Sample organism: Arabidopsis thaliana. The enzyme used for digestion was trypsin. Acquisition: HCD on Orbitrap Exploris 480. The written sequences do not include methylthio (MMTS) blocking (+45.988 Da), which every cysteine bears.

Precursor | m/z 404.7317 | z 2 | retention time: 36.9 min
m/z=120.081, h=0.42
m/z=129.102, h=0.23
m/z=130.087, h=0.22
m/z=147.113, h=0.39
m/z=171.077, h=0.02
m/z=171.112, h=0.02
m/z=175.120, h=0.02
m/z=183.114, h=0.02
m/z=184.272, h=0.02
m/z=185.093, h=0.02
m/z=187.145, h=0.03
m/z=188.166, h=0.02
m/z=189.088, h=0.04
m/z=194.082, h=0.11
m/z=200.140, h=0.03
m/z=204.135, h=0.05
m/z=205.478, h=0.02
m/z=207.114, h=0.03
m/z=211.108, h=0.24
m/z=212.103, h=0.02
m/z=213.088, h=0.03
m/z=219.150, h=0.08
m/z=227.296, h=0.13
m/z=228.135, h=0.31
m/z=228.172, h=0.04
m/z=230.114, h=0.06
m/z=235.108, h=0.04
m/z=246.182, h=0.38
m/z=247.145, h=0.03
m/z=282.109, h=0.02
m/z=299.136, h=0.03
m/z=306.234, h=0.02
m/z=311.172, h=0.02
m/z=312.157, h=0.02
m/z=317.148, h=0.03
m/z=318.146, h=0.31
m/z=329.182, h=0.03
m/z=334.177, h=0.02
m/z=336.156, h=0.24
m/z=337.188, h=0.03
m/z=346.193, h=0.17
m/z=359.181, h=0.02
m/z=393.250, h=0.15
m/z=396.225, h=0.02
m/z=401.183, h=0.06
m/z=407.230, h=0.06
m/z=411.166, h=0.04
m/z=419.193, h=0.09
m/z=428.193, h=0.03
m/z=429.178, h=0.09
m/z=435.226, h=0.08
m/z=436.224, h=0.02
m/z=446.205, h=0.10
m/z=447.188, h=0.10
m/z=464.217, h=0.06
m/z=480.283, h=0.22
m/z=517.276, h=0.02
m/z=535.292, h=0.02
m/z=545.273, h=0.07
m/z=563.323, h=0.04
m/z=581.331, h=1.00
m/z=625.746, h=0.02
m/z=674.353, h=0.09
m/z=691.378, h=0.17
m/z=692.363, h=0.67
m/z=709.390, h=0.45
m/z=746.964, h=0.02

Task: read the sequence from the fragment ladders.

The neutral mass of the precursor (m/z 404.7317, 2+) is 807.449 Da.

y series, C-terminal end first, starting from the mass of water plus a proton (19.018):
y1 147.113: +128.095 = K
y2 246.182: +99.069 = V
y3 393.250: +147.068 = F
y4 480.283: +87.033 = S
y5 581.331: +101.048 = T
y6 709.390: +128.059 = Q
Between the last y ion and the whole peptide (MH+): 99.07 = V

Series: b; read from: N-terminus; start: a proton (1.007):
b2 228.135: +227.128 = a gap that could be A + R, or L/I + N, or Q + V
b3 329.182: +101.047 = T

The peptide assignment is VQTSFVK, for which the calculated mass is 807.449 Da.

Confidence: 99%
Assignments: 120.081 Imm-F | 129.102 y1-H2O | 130.087 y1-NH3 | 147.113 y1 | 171.077 int. TS-H2O | 189.088 int. TS | 200.140 a2 | 207.114 int. SF-CO | 211.108 b2-NH3 | 212.103 int. QT-H2O | 219.150 int. FV-CO | 228.135 b2 | 228.172 y2-H2O | 230.114 int. QT | 235.108 int. SF | 246.182 y2 | 247.145 int. FV | 299.136 int. QTS-H2O | 311.172 b3-H2O | 312.157 b3-NH3 | 317.148 int. QTS | 318.146 int. TSF-H2O | 329.182 b3 | 334.177 int. SFV | 336.156 int. TSF | 346.193 y6-H2O^2 | 393.250 y3 | 435.226 int. TSFV | 464.217 int. QTSF | 480.283 y4 | 545.273 b5-H2O | 563.323 y5-H2O | 581.331 y5 | 691.378 y6-H2O | 692.363 y6-NH3 | 709.390 y6